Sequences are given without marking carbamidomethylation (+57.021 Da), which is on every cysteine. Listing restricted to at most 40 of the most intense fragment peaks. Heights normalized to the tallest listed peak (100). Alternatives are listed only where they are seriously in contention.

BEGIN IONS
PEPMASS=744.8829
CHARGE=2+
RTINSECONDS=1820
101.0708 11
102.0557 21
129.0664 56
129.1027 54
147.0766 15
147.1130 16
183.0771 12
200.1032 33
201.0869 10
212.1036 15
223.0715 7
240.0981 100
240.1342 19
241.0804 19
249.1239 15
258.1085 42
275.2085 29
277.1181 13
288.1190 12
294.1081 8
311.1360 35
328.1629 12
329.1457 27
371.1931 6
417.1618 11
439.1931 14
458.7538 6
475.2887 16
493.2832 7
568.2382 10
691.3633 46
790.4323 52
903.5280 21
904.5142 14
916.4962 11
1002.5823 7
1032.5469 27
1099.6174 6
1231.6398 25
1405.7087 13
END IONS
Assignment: EQAQEIVSEAEKK - 99%
Modified residues: none
Intensity explained: 67%
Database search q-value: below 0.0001
What each peak is:
mz,ion
240.0981,b2-H2O
129.1027,y1-H2O
790.4323,y7
691.3633,y6
258.1085,b2
311.1360,b3-H2O
200.1032,internal-QA
275.2085,y2
329.1457,b3
102.0557,a1
241.0804,b2-NH3
147.1130,y1
475.2887,y4
439.1931,b4-H2O
288.1190,internal-SEA
183.0771,internal-EA-H2O
328.1629,internal-QAQ
417.1618,internal-SEAE
101.0708,imm(Q)
201.0869,internal-EA
568.2382,b5-H2O
371.1931,internal-QEI

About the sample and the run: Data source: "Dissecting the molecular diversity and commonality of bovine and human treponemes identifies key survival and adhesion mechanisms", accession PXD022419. Experimental condition: material: cell pellet. The proteins underwent trypsin digestion. The peptides were measured on Q Exactive.